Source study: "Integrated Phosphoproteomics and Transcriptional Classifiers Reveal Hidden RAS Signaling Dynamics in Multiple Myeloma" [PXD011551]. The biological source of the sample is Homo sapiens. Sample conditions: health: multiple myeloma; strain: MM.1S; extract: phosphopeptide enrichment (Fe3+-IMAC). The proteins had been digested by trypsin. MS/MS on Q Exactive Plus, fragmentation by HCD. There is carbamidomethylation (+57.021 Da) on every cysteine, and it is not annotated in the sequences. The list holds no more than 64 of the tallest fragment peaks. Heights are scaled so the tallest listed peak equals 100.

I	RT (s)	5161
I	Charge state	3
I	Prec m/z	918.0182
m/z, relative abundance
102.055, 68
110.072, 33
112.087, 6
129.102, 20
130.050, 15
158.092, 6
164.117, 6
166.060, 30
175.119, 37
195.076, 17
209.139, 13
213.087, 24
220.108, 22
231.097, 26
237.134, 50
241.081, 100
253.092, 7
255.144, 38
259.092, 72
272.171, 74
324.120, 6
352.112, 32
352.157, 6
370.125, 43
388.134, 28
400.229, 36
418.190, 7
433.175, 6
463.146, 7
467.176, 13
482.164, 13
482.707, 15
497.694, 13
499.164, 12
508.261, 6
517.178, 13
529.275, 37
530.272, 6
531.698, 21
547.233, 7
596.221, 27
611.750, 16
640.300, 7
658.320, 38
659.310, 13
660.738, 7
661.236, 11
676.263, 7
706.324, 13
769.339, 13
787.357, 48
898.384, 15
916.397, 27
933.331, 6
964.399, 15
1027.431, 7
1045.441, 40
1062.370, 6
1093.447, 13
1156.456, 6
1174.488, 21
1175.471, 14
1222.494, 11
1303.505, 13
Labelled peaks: 175.119 [y1] | 272.171 [y2] | 400.229 [y3] | 529.275 [y4] | 658.320 [y5] | 787.357 [y6] | 916.397 [y7] | 1045.441 [y8] | 1174.488 [y9] | 237.134 [b2] | 352.157 [b3] | 508.261 [b4] | 933.331 [b7] | 467.176 [b7(2+)] | 531.698 [b8(2+)] | 596.221 [b9(2+)] | 660.738 [b10(2+)] | 158.092 [y1-NH3] | 255.144 [y2-NH3] | 640.300 [y5-H2O] | 769.339 [y6-H2O] | 898.384 [y7-H2O] | 1027.431 [y8-H2O] | 706.324 [b6-H3PO4] | 418.190 [b7-H3PO4(2+)] | 964.399 [b8-H3PO4] | 482.707 [b8-H3PO4(2+)] | 1093.447 [b9-H3PO4] | 547.233 [b9-H3PO4(2+)] | 1222.494 [b10-H3PO4] | 611.750 [b10-H3PO4(2+)] | 676.263 [b11-H3PO4(2+)] | 209.139 [a2] | 231.097 [internal-EE-CO] | 241.081 [internal-EE-H2O] | 253.092 [internal-HD] | 259.092 [internal-EE] | 370.125 [internal-EEE-H2O] | 388.134 [internal-EEE] | 517.178 [internal-EEEE] | 102.055 [Imm-E] | 110.072 [Imm-H] | 112.087 [Imm-R-NH3]
Rank 1: VHDRS(ph)EEEEEEEEEEEEEQPR, very high
Calculated mass: 2751.0305 Da
Mass error: +0.8 ppm
Intensity explained: 79%
Taxon: Homo sapiens
Precursor neutral mass: 2751.033 Da
Order not fixed by the main ion series: V1-H2, S5-E7